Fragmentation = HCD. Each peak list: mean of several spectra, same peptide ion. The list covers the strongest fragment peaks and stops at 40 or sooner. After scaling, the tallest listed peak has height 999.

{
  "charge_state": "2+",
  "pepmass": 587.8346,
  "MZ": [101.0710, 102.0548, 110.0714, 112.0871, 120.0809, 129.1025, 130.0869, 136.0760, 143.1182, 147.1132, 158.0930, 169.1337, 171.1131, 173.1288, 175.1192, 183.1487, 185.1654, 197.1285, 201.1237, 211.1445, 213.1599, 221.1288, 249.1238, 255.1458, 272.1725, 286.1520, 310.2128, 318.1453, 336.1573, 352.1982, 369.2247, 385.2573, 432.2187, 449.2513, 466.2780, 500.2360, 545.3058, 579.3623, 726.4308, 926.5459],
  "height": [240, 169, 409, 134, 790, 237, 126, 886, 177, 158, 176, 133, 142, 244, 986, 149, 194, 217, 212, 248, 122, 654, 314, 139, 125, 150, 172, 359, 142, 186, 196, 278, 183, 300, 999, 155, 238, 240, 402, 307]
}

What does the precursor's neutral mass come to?
1173.655 Da; that is (m/z − 1.00728) times 2.

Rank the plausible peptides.
1. TFSIFLPPPR	firm

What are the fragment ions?
immonium R-NH3 = 112.09; immonium F = 120.08; y1-NH3+ = 158.09; internal SI-CO = 173.13; y1+ = 175.12; internal LP-CO = 183.15; internal SI = 201.12; internal LP = 211.14; a2+ = 221.13; b2+ = 249.12; y2-NH3+ = 255.15; y2+ = 272.17; b3-H2O+ = 318.15; b3+ = 336.16; y3-NH3+ = 352.20; y3+ = 369.22; y4+ = 466.28; y5+ = 579.36; y6+ = 726.43; y8+ = 926.55

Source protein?
S-formylglutathione hydrolase YeiG (yeiG, P33018), residues 29 to 38.

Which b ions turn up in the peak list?
b2 and b3.